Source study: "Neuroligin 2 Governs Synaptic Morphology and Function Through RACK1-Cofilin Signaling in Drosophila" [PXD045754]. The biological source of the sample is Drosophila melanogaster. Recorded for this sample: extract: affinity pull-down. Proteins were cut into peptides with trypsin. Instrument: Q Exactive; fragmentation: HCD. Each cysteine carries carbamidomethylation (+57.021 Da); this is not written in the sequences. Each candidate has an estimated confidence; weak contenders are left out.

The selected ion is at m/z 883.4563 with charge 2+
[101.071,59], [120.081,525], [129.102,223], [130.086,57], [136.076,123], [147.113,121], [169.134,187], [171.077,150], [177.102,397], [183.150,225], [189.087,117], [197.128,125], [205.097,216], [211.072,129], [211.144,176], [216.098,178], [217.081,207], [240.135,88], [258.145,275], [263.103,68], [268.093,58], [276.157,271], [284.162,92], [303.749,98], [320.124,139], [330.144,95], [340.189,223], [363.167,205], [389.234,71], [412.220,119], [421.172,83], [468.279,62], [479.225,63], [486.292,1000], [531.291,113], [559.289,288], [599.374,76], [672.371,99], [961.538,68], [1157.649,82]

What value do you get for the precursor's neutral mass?
With 1.00728 as the proton mass, (m/z − 1.00728) × 2 = 1764.898 Da.

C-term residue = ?
Lysine, i.e. K.

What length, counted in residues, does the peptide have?
16 residues in total.

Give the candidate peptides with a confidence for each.
GFDTSTPVSQFIPIEK
Est. probability: 99%
Could also be: none

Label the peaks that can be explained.
101.071 = imm. Q | 120.081 = imm. F | 129.102 = y(1)-H2O | 130.086 = y(1)-NH3 | 147.113 = y(1) | 169.134 = internal-PV-CO | 171.077 = internal-TS-H2O | 177.102 = a(2) | 183.150 = internal-IP-CO | 189.087 = internal-TS | 197.128 = internal-PV | 205.097 = b(2) | 211.144 = internal-IP | 216.098 = internal-SQ | 217.081 = internal-DT | 258.145 = y(2)-H2O | 263.103 = internal-FD | 276.157 = y(2) | 284.162 = internal-PVS | 320.124 = b(3) | 340.189 = internal-PIE | 363.167 = internal-SQF | 389.234 = y(3) | 412.220 = internal-PVSQ | 421.172 = b(4) | 468.279 = y(4)-H2O | 486.292 = y(4) | 559.289 = internal-PVSQF | 599.374 = y(5) | 672.371 = internal-PVSQFI | 961.538 = y(8) | 1157.649 = y(10)

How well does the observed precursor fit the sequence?
Error in ppm: +2.6 (calculated m/z 883.4540).

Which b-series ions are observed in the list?
b2, b3 and b4.

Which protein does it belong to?
oxaloacetate tautomerase (Q1EC44), residues 138 to 153 (shared; other genes: 2).

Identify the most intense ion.
At m/z 486.292: y(4), corresponding to the last 4 residues (PIEK), charge 1+.